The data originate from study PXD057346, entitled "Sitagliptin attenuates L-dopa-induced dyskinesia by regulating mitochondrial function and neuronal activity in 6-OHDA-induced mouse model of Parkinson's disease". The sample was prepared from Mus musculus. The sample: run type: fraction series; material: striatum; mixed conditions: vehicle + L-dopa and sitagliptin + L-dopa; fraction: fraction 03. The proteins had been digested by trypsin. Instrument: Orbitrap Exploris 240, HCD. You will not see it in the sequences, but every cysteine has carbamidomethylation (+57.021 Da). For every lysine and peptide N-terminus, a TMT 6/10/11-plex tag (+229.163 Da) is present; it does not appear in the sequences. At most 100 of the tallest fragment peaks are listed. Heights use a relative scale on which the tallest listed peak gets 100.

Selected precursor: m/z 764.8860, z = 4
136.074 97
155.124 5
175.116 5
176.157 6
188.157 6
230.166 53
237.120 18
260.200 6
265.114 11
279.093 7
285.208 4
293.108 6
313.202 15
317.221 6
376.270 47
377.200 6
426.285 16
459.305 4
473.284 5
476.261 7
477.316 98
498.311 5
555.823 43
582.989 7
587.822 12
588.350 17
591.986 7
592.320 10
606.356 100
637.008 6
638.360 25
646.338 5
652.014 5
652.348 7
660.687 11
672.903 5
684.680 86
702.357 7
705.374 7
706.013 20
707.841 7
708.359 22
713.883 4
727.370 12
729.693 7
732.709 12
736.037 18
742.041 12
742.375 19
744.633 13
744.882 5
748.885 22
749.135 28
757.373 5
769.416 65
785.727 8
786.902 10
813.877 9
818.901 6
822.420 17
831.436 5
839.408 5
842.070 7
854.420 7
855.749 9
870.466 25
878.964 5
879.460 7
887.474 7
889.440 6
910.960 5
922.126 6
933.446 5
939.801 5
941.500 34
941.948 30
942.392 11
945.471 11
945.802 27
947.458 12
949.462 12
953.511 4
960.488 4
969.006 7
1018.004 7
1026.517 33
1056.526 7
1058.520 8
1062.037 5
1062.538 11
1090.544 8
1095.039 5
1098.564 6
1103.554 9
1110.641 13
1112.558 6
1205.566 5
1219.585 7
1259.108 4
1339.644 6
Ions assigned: 376.27 -> y1 +K, 477.32 -> y2 +T, 606.36 -> y3 +E, 769.42 -> y4 +Y, 870.47 -> y5 +T, 941.50 -> y6 +A, 1056.53 -> y7 +D, 1219.59 -> y8 +Y, 941.95 -> y13^2, 785.73 -> y15^3 +KD, 377.20 -> b1 +M[+15.9949], 702.36 -> b4 +LPD, 587.82 -> b6^2 +KD, 1058.52 -> b13^2, 706.01 -> b13^3, 729.69 -> b14^3 +A, 459.31 -> y2-18, 588.35 -> y3-18, 426.29 -> b2-64, 638.36 -> b4-64, 1110.64 -> b6-64, 818.90 -> b9-17^2, 854.42 -> b10-17^2, 910.96 -> b11-17^2, 748.89 -> p-64^4, 237.12 -> int(TY-28), 265.11 -> int(TY), 279.09 -> int(YD), 293.11 -> int(YE), 473.28 -> int(DK), 136.07 -> Imm-Y, 230.17 -> intact tag, 749.14 -> p-64^4 iso1
Sequence: M[+15.9949]LPDKDCRYALYDATYETK
ID confidence: 99%
Competing matches: none
PTMs: oxidation on M1; Cleavages seen: 11 of 18; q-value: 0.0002; From protein: Cofilin-1 (Cfl1, P18760); Protein positions: 74-92; Species: Mus musculus; Measured neutral mass: 3055.515 Da